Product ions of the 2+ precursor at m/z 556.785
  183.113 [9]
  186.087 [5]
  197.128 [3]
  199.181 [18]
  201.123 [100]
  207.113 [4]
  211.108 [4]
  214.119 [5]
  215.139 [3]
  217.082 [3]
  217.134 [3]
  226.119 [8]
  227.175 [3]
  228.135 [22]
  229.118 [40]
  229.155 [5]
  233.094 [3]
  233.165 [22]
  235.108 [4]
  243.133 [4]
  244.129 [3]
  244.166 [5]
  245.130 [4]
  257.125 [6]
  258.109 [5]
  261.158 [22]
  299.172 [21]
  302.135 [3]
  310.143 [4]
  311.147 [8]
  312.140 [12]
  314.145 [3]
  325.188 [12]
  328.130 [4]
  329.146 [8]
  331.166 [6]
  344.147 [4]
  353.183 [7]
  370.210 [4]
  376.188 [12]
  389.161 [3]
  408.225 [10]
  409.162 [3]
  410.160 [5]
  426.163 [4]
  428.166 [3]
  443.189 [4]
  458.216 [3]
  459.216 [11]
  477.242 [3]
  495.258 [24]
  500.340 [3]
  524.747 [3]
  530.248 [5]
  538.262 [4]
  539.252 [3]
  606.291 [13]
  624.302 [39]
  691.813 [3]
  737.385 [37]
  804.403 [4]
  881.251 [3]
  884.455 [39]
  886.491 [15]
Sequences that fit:
  DLFIESFNK, near certain
PTMs: none
Molecular formula: C52H77N11O16
Backbone bonds with an ion: 6 of 8
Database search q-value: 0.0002
Precursor neutral mass: 1111.555 Da
Order not fixed by the main ion series: D1-L2, N8-K9
Peak identities:
a2: 201.12
internal SF-CO: 207.11
b2-H2O: 211.11
internal IE-CO: 215.14
internal ES: 217.08
b2: 229.12
internal SF: 235.11
internal IE: 243.13
y2-NH3: 244.13
y2: 261.16
b3: 376.19
y3: 408.23
y4-H2O: 477.24
y4: 495.26
y5-H2O: 606.29
y5: 624.30
y6: 737.39
y7: 884.46

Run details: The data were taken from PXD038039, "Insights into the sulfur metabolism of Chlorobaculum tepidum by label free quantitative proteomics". This one is from Chlorobaculum tepidum TLS. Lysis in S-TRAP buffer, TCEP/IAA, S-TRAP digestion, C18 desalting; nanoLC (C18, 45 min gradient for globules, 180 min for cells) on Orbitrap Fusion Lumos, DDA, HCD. Sample conditions: material: extracellular sulfur globules; time: 40 hours post incubation. Peptides were generated by digestion with trypsin. Fragmented by HCD.